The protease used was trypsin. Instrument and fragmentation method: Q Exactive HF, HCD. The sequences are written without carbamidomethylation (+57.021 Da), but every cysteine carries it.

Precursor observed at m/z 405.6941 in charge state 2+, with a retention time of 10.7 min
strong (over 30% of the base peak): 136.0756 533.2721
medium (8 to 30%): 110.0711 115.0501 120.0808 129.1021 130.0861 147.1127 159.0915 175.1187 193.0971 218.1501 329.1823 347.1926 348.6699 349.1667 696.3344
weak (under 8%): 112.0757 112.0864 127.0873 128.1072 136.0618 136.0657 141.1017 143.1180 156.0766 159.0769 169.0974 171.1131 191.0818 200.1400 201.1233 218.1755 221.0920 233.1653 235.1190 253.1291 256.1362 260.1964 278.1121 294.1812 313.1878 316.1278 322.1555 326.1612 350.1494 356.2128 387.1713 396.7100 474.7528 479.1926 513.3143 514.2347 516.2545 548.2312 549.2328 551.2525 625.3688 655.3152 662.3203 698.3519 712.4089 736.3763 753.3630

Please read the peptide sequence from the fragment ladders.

The uncharged mass of the precursor at m/z 405.6941 (2+) is 809.374 Da.

Start at 19.018 (water plus a proton) and follow the y series from the C-terminus:
y1 147.1127: +128.0949 = K
y2 218.1501: +71.0374 = A
y3 347.1926: +129.0425 = E
y4 533.2721: +186.0795 = W
y5 696.3344: +163.0623 = Y
y6 753.3630: +57.0286 = G
Subtracting the last y ion from MH+: 57.02 = G

Reading from the N-terminal end, the b series starts at a proton (1.007):
b 115.0501: +114.0428 = a mass that would fit N, or G + G
b 278.1121: +163.0620 = Y

The matching sequence is GGYWEAK, which has a calculated mass of 809.371 Da.

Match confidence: firm, 99%
Fragment annotation: 115.0501 [b2] | 129.1021 [y1-H2O] | 130.0861 [y1-NH3] | 136.0756 [immonium Y] | 147.1127 [y1] | 159.0915 [immonium W] | 193.0971 [internal GY-CO] | 200.1400 [y2-H2O] | 201.1233 [y2-NH3] | 218.1501 [y2] | 221.0920 [internal GY] | 278.1121 [b3] | 316.1278 [internal WE] | 322.1555 [internal YW-CO] | 329.1823 [y3-H2O] | 347.1926 [y3] | 348.6699 [y5++] | 350.1494 [internal YW] | 479.1926 [internal YWE] | 533.2721 [y4] | 696.3344 [y5] | 753.3630 [y6]